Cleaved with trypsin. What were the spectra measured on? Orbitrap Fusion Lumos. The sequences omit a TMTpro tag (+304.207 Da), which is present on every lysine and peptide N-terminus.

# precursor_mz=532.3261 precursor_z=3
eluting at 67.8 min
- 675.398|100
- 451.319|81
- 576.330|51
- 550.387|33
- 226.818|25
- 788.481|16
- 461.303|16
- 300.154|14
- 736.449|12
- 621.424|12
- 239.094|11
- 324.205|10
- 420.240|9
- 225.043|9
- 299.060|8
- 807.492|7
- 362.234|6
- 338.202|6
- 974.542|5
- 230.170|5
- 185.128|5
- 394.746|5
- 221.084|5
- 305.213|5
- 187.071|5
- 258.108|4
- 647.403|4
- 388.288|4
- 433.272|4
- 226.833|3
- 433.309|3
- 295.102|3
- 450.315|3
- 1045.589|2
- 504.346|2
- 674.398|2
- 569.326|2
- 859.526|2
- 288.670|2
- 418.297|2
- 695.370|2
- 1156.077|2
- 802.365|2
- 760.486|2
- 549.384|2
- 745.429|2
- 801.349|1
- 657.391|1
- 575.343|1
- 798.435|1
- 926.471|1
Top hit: GVN(deam)VLADAVK
Conf.: near certain
Mods: deamidation on N3
Calculated monoisotopic mass: 1593.9587 Da
Bonds covered: 9 of 9
Identified fragments: 185.128 [LA internal]; 187.071 [AD internal]; 258.108 [ADA internal]; 300.154 [LAD internal]; 305.213 [cleaved tag]; 362.234 [b1]; 433.309 [a2]; 451.319 [y1]; 461.303 [b2]; 550.387 [y2]; 576.330 [b3]; 621.424 [y3]; 647.403 [a4]; 657.391 [b4-H2O]; 675.398 [b4]; 736.449 [y4]; 760.486 [a5]; 788.481 [b5]; 807.492 [y5]; 859.526 [b6]; 974.542 [b7]; 1045.589 [b8]